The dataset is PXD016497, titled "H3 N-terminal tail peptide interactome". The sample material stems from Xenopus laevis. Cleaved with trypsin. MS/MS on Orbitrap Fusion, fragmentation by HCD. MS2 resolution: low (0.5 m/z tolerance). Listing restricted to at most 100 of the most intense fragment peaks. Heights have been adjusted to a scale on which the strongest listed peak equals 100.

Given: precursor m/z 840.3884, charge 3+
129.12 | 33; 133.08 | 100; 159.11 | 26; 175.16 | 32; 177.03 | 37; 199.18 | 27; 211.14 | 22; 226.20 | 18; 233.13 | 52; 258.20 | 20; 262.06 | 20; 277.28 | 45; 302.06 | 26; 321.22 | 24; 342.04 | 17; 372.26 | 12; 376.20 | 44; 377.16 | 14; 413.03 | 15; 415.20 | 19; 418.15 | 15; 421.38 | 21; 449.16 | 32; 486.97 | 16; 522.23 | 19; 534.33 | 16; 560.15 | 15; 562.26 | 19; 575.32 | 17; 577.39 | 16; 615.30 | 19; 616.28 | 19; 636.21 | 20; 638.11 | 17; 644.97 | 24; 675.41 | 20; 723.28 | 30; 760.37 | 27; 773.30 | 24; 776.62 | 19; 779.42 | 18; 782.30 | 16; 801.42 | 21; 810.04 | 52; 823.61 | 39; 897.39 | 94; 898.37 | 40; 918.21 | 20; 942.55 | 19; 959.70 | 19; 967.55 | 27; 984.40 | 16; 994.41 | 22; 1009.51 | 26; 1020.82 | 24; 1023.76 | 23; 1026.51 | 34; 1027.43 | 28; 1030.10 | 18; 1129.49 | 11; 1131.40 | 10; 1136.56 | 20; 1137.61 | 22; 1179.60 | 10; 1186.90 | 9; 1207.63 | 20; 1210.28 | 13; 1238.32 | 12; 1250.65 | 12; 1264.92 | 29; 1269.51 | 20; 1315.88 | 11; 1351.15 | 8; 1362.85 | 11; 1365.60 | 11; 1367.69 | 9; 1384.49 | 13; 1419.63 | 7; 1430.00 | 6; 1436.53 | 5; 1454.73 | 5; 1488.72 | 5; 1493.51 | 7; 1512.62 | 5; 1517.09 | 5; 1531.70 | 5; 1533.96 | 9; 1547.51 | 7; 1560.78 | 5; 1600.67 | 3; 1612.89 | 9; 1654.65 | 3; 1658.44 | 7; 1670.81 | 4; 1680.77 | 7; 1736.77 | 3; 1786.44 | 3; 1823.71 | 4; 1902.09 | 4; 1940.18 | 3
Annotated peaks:
  897.39 y8
  233.13 a2
  376.20 b3
  898.37 y8 isotope
  1026.51 y9
  175.16 y1
  449.16 y8²⁺
  723.28 y6
  1027.43 y9 isotope
  159.11 immonium W
  1009.51 y9-NH3
  211.14 y3²⁺
  421.38 y3
  1269.51 y11
  1136.56 b9
  636.21 y5
  675.41 b5
  522.23 y4
  942.55 b16²⁺
  562.26 b4
  377.16 b3 isotope
  1250.65 b10
  1365.60 b11
  1493.51 b12
  1512.62 y13-H2O
Suggested sequence: IFDWIEANFNDQESSSNTFVR
Chance of being right: 99%
Precursor error: +1.3 ppm
Bond coverage: 13 of 20
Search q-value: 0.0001